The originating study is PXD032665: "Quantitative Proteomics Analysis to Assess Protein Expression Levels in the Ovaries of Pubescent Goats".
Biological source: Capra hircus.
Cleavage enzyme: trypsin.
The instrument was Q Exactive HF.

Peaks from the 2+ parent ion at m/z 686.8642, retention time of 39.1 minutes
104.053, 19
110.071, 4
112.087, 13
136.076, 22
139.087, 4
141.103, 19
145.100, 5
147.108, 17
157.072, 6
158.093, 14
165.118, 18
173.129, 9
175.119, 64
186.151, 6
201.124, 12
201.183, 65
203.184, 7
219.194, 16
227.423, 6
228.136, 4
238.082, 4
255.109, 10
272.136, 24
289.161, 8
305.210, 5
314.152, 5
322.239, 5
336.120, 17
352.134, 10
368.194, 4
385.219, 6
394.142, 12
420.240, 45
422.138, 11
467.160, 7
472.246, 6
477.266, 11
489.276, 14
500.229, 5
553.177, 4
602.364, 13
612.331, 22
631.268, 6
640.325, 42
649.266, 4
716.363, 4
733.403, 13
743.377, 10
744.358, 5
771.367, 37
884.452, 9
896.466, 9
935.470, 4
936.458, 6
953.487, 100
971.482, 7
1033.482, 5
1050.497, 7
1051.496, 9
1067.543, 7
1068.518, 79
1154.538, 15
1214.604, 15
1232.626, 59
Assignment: (itraq8)-DGYMLSLNR
Probability: 99%
Alternative assignments: none
Modifications: an iTRAQ 8-plex tag on the N-terminus; Chemical formula: C52[13C]7H97N16[15N]O18S; Precursor mass error: +1.1 ppm; Matched intensity: 53%; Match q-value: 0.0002; Protein: Fetuin B (FETUB, A0A452FD71); Protein's organism: Capra hircus; Order not fixed by the main ion series: none
Peak annotations: 175.12 [y1], 289.16 [y2], 489.28 [y4], 602.36 [y5], 733.40 [y6], 896.47 [y7], 953.49 [y8], 420.24 [b1], 477.27 [b2], 640.33 [b3], 771.37 [b4], 884.45 [b5], 971.48 [b6], 158.09 [y1-NH3], 272.14 [y2-NH3], 385.22 [y3-NH3], 472.25 [y4-NH3], 935.47 [y8-H2O], 936.46 [y8-NH3], 612.33 [a3], 173.13 [int LS-CO], 201.12 [int LS], 228.14 [int LN], 352.13 [int GYM], 104.05 [imm M], 112.09 [imm R-NH3], 136.08 [imm Y]